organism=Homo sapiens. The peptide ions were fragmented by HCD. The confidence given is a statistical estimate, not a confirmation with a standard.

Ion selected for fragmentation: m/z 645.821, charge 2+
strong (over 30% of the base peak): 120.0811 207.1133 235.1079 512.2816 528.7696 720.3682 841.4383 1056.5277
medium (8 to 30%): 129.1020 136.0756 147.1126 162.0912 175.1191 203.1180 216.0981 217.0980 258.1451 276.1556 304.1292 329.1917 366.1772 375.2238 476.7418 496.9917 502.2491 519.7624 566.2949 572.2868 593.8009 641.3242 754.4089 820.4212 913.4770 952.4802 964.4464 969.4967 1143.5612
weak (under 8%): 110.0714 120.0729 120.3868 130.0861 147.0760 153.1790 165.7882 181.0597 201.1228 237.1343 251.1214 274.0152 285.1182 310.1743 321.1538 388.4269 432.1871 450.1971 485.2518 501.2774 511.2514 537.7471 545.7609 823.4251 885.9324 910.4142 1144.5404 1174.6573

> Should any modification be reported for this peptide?
No modification to report.

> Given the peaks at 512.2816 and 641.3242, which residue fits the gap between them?
The spacing comes out at 129.0426. That corresponds to glutamate (E), residue mass 129.0426.

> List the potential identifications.
FSSQSLEHVEK
Conf.: 99%
Alternative assignments: none

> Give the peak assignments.
147.1126  y1
276.1556  y2
375.2238  y3
512.2816  y4
641.3242  y5
754.4089  y6
841.4383  y7
969.4967  y8
485.2518  y8++
1056.5277  y9
528.7696  y9++
1143.5612  y10
572.2868  y10++
235.1079  b2
450.1971  b4
129.1020  y1-H2O
130.0861  y1-NH3
258.1451  y2-H2O
823.4251  y7-H2O
952.4802  y8-NH3
476.7418  y8-NH3++
519.7624  y9-H2O++
217.0980  b2-H2O
304.1292  b3-H2O
432.1871  b4-H2O
207.1133  a2
201.1228  internal SL
216.0981  internal SQ
237.1343  internal HV
366.1772  internal EHV
110.0714  Imm-H
120.0811  Imm-F

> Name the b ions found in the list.
b2 and b4.